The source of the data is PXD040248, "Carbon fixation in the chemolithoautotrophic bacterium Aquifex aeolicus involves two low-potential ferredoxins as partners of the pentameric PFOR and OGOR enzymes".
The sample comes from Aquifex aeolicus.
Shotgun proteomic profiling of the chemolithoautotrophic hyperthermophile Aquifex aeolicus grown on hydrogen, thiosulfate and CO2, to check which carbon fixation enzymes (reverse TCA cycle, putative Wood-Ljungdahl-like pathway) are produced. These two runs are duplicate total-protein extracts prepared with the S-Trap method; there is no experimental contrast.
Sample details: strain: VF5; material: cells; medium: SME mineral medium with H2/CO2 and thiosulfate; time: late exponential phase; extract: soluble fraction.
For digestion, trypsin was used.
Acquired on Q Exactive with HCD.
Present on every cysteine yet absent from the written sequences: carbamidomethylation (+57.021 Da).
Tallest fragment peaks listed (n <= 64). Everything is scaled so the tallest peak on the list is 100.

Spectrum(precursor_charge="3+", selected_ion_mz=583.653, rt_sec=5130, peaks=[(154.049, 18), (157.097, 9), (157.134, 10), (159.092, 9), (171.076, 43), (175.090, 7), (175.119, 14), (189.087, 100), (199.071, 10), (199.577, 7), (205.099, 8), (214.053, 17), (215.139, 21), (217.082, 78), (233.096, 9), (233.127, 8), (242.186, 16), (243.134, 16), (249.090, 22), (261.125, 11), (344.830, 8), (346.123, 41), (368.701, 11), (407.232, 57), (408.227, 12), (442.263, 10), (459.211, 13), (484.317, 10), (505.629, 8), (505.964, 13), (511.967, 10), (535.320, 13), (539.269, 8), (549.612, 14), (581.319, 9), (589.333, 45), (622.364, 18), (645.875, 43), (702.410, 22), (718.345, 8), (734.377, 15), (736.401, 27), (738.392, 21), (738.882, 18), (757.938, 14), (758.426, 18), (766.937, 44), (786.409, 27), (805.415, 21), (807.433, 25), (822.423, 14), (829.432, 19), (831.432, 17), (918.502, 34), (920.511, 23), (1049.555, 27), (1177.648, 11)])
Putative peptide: SEEILKELANSKPYK [99%]
Modified residues: none | Molecular formula: C78H129N19O26 | Theoretical neutral mass: 1747.9356 Da | Matched intensity: 63% | Organism: Aquifex aeolicus | Precursor neutral mass: 1747.937 Da
Assignments:
y3	407.232
y4	535.320
y5	622.364
y6	736.401
y6(2+)	368.701
y7	807.433
y8	920.511
y9	1049.555
y10	1177.648
y10(2+)	589.333
y11(2+)	645.875
y12(2+)	702.410
y13(2+)	766.937
b2	217.082
b3	346.123
b4	459.211
b7	829.432
y13-H2O(2+)	757.938
y13-NH3(2+)	758.426
b2-H2O	199.071
a2	189.087
internal EI-CO	215.139
internal PY-CO	233.127
internal LK	242.186
internal EI	243.134
internal PY	261.125
internal KELA	442.263